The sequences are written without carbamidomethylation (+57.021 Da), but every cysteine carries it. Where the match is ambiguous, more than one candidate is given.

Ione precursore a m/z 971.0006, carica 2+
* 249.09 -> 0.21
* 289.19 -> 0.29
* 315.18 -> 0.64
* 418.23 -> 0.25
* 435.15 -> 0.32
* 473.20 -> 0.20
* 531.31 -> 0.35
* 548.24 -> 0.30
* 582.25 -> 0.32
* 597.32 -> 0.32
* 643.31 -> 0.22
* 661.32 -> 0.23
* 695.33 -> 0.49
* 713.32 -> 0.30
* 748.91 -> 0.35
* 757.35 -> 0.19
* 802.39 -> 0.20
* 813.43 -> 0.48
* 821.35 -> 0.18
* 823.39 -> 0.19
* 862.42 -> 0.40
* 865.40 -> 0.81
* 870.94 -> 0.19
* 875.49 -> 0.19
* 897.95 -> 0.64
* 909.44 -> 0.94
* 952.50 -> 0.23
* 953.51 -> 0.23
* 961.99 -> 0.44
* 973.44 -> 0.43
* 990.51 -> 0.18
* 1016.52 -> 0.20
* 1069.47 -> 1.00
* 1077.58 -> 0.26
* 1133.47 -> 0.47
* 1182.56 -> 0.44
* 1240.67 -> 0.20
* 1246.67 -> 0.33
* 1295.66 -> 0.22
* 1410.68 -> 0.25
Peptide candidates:
- SIDEHIQKDKTDIEAAK (prob. 99%)
Modified residues: none | Formula: C82H137N23O31 | Theoretical neutral mass: 1939.9851 Da | Mass error: +0.8 ppm | Bond coverage: 14 of 16 | Neutral mass: 1939.987 Da
Assigned peaks: b16++ (897.95), b6+ (695.33), y14++ (813.43), prec-H2O++ (961.99), b15++ (862.42), y13++ (748.91), y5+ (531.31), y11+ (1246.67), b5+ (582.25), y3+ (289.19), y4+ (418.23), b12+ (1410.68), b11+ (1295.66), y8+ (875.49), b7+ (823.39), y15++ (870.94), y9+ (990.51)

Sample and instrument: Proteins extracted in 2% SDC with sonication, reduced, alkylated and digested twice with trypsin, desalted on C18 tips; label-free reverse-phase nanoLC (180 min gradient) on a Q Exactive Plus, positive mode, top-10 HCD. The sample: organism: Synechococcus; treatment: cyanophage infection. Proteins were proteolysed with trypsin. Fragment ions were generated by HCD.